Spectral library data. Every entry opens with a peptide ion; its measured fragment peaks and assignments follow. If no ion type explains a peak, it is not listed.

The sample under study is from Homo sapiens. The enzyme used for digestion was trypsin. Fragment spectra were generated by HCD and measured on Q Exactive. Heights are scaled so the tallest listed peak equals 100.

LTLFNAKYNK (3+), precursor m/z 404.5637
84.082	18	Imm-K-17
86.097	100	Imm-L/I
87.056	1	Imm-N
120.081	47	Imm-F
129.103	34	y1-18
130.086	8	y1-17
136.076	10	Imm-Y
147.113	9	y1
158.093	3	internal-NA-28
186.086	2	internal-NA
187.144	56	a2
197.128	5	b2-18
200.139	3	internal-AK
215.140	13	b2
244.131	1	y2-17
261.157	5	y2
262.119	7	internal-FN
333.155	3	internal-FNA
369.203	2	y6^2+
424.218	9	y3
442.735	5	y7^2+
477.245	5	internal-NAKY
552.314	3	y4
606.314	2	y5-17
623.350	5	y5
720.377	2	y6-17
737.399	7	y6
884.459	7	y7
Posterior probability: 0.99